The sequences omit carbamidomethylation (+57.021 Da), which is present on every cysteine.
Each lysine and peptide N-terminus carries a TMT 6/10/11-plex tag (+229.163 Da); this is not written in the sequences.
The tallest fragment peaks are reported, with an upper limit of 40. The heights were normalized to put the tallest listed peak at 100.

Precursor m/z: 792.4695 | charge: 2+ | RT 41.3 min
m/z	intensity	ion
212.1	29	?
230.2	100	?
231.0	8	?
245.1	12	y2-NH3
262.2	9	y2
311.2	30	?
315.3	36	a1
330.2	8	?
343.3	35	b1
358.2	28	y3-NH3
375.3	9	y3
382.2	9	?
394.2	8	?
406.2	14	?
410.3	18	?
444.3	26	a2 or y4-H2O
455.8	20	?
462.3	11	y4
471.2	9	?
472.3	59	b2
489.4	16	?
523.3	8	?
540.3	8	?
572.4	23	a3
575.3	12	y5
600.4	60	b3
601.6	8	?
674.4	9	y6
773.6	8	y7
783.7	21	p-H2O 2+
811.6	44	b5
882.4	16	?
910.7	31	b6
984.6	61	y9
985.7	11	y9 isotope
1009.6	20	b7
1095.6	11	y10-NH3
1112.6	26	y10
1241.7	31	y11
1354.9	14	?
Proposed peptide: LEQPNVVISLSR (99%)
Modified residues: only the fixed ones; Precursor error: -0.1 ppm; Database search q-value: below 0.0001; Residues whose order the peaks leave open: P4-N5, S11-R12

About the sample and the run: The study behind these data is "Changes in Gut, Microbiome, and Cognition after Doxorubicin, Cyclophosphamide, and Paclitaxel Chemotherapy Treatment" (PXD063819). The material is from Mus musculus. Proteins were digested with trypsin. The peptides were measured on Orbitrap Eclipse. Fragment masses are of low resolution, good to about 0.5 m/z.